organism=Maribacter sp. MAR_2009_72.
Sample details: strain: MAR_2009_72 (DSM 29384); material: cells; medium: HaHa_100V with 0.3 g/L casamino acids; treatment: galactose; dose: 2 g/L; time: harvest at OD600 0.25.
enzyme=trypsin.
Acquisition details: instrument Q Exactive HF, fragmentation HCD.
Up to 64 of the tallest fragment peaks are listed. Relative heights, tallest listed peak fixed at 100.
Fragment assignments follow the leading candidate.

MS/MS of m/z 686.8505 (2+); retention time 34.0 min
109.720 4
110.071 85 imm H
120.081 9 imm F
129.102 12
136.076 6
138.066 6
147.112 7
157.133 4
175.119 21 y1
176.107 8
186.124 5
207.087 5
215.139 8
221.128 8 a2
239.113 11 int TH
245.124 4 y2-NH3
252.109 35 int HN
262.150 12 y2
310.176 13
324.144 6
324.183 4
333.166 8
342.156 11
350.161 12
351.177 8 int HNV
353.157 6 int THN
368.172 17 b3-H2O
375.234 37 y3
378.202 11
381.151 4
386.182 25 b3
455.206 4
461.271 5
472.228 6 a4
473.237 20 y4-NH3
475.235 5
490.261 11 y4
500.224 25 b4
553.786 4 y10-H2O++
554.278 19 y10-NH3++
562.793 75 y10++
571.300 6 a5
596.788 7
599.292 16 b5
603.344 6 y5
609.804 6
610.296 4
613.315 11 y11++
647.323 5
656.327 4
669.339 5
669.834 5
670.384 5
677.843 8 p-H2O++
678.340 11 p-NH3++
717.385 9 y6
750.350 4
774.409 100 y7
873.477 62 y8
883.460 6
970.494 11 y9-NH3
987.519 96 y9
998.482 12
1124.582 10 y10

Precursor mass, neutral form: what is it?
1371.686 Da, obtained as 2 × (m/z − 1.00728).

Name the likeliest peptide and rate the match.
FTHNVGNIDISR - 0.99

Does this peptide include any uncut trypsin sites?
Zero missed sites.

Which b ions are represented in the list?
b3, b4 and b5.